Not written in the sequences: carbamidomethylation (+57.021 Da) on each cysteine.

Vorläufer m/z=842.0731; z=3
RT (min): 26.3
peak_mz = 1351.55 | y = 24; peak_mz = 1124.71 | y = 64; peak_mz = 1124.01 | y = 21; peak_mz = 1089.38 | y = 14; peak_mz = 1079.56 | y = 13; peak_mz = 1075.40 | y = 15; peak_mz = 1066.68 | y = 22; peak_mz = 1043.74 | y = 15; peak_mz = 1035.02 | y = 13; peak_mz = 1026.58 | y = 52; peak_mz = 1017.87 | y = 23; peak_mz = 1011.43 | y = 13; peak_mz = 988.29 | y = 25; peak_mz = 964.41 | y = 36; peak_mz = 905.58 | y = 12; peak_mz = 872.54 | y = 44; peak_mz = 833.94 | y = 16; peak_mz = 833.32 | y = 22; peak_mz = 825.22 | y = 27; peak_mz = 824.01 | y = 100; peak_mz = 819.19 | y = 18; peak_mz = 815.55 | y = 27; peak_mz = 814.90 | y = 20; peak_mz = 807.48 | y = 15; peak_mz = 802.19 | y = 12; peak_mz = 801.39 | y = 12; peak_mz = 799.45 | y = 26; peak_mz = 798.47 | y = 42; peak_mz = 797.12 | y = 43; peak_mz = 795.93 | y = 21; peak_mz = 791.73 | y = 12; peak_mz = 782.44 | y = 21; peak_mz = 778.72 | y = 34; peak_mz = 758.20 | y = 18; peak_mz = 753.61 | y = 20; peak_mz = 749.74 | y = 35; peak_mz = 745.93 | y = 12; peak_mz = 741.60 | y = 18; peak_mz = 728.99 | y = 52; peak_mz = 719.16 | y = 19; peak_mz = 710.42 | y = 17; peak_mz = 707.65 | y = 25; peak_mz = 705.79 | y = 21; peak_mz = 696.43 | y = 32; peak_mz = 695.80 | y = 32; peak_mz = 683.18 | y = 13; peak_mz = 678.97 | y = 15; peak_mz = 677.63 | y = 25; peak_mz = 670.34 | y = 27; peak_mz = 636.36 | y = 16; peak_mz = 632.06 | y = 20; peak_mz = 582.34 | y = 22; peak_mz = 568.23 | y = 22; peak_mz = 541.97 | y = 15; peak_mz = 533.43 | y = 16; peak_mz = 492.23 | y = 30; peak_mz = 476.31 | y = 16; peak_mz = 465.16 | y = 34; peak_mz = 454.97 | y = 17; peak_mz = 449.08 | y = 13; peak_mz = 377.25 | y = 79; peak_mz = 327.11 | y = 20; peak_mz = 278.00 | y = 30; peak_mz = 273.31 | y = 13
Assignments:
m/z 476.31: y4
m/z 533.43: y5
m/z 670.34: y6
m/z 798.47: y7
m/z 1026.58: y9
m/z 1124.01: y21++
m/z 278.00: b2
m/z 492.23: b4
m/z 636.36: b6
m/z 1011.43: b9
m/z 541.97: b10++
m/z 1079.56: y10-H2O
m/z 582.34: b11-H2O++
m/z 377.25: y3 or b3
m/z 749.74: b14++ or y21+++
m/z 799.45: y7 iso1
Likeliest peptide: NYVN(deam)GSTHHAVM(ox)VAEVQHGVTTR
Confidence in the match: 85%
PTMs: deamidation on N4 and oxidation on M12 | Molecular formula: C106H166N34O36S | Calculated monoisotopic mass: 2523.1925 Da | Mass error: +2.0 ppm | Intensity explained: 28% | Bonds covered: 10 of 22 | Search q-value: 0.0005 | Precursor neutral mass: 2523.197 Da

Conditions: Material from Cutibacterium granulosum DSM 20700 was analysed. Proteins were cut into peptides with trypsin. Setup: Orbitrap Fusion Lumos, CID. Fragment tolerance: 0.5 m/z.